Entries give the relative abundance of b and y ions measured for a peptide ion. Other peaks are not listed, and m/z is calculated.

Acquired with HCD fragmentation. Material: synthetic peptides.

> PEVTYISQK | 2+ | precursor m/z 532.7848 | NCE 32
147.1128 17 y1
227.1026 100 b2
275.1714 8 y2
326.1711 26 b3
362.2034 39 y3
427.2187 6 b4
475.2875 14 y4
590.2820 9 b5
638.3508 19 y5
703.3661 4 b6
739.3985 48 y6
790.3981 2 b7
838.4669 65 y7
967.5095 40 y8

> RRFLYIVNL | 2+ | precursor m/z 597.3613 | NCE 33
132.1019 9 y1
246.1448 45 y2
313.2095 9 b2
345.2133 8 y3
368.7163 43 b5^2
425.2583 91 b6^2
474.7925 100 b7^2
531.8140 95 b8^2
573.3620 5 b4
736.4253 14 b5
849.5094 30 b6
948.5778 26 b7
1037.6143 5 y8
1062.6207 6 b8

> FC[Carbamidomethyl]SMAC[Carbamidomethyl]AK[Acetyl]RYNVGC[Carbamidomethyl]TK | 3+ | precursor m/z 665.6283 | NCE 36
147.1128 50 y1
248.1605 73 y2
308.1064 52 b2
395.1384 12 b3
408.1911 29 y3
465.2126 69 y4
499.2478 6 y8^2
564.2810 24 y5
584.3006 8 y9^2
619.8192 23 y10^2
699.8345 55 y11^2
735.3530 100 y12^2
800.8733 34 y13^2
841.3873 12 y7
844.3893 96 y14^2
924.4046 47 y15^2
997.4884 11 y8
1238.6310 11 y10
1398.6616 10 y11

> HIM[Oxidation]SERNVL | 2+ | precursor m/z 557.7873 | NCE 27
132.1019 3 y1
251.1503 74 b2
385.6843 3 b6^2
398.1856 4 b3
442.7058 12 b7^2
489.2579 7 y8^2
492.2400 54 b8^2
501.3144 4 y4
614.2603 2 b5
630.3569 2 y5
717.3890 20 y6
864.4244 100 y7
977.5084 30 y8
983.4727 2 b8

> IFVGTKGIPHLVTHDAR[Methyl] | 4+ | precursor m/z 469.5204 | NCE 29
189.1346 7 y1
256.6324 11 y4^2
260.1717 74 y2
261.1598 46 b2
307.1562 7 y5^2
353.8613 22 y9^3
375.1987 12 y3
413.2325 24 y7^2
453.2615 7 y12^3
455.2747 6 b13^3
457.2789 5 b9^2
481.7620 19 y8^2
486.9440 12 y13^3
505.9512 55 y14^3
512.2576 26 y4
525.8083 13 b10^2
530.2883 57 y9^2
538.9740 91 y15^3
539.3033 100 b15^3
587.9968 72 y16^3
613.3052 59 y5
615.3411 32 y11^2
679.3886 14 y12^2
703.4138 13 b7
712.3737 73 y6
758.4232 27 y14^2
825.4577 31 y7
1059.5695 12 y9

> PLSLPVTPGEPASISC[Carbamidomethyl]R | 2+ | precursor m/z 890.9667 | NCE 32
175.1190 2 y1
211.1441 29 b2
298.1761 100 b3
335.1496 1 y2
411.2602 21 b4
422.1816 4 y3
508.3130 6 b5
535.2657 2 y4
537.2559 7 y10^2
587.7797 8 y11^2
607.3813 3 b6
622.2977 2 y5
685.8403 10 y13^2
708.4291 3 b7
742.3823 3 y14^2
790.3876 24 y7
919.4302 1 y8
976.4517 4 y9
1073.5044 63 y10
1174.5521 17 y11
1273.6205 7 y12
1370.6732 86 y13
1483.7573 2 y14
1570.7894 5 y15

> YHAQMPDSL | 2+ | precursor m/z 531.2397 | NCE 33
110.0706 9 Imm-H
132.1019 100 y1
219.1339 45 y2
301.1295 62 b2
372.1666 35 b3
431.2137 27 y4
500.2252 65 b4
631.2657 83 b5
843.3454 18 b7
930.3774 12 b8

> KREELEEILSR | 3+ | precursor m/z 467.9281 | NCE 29
175.1190 12 y1
188.1212 3 y3^2
244.6632 7 y4^2
262.1510 40 y2
272.1479 5 b4^2
328.6899 15 b5^2
375.2350 100 y3
393.2112 25 b6^2
414.2459 3 b3
457.7325 37 b7^2
488.3191 64 y4
514.2745 12 b8^2
543.2885 16 b4
570.8166 2 b9^2
617.3617 68 y5
637.3409 5 y10^2
656.3726 17 b5
746.4043 25 y6
785.4152 18 b6
859.4883 2 y7
914.4578 28 b7
1027.5419 4 b8

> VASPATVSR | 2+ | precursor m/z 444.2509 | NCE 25
171.1128 52 b2
175.1190 1 y1
258.1448 26 b3
262.1510 4 y2
315.6821 100 y6^2
359.1981 92 y7^2
361.2194 7 y3
462.2671 25 y4
533.3042 23 y5
630.3569 76 y6
717.3890 67 y7
788.4261 20 y8

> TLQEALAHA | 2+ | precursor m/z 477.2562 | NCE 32
215.1390 60 b2
227.1139 100 y2
241.6397 4 y5^2
298.1510 61 y3
343.1976 9 b3
370.1903 8 y7^2
411.2350 35 y4
426.7323 3 y8^2
472.2402 3 b4
482.2722 53 y5
611.3148 58 y6
739.3734 84 y7
852.4574 4 y8

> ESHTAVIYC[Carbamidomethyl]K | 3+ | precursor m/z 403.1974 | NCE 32
147.1128 21 y1
217.0819 3 b2
235.6070 3 y3^2
292.1490 4 y4^2
307.1435 95 y2
354.1408 9 b3
455.1885 12 b4
470.2068 100 y3
496.2551 3 y8^2
526.2256 27 b5
583.2908 38 y4
625.2940 14 b6
682.3593 3 y5

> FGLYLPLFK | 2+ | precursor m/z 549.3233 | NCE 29
147.1128 8 y1
205.0972 44 b2
294.1812 16 y2
318.1812 20 b3
407.2653 3 y3
447.2784 4 y7^2
481.2445 3 b4
504.3181 93 y4
617.4021 51 y5
780.4655 100 y6
893.5495 34 y7
950.5710 75 y8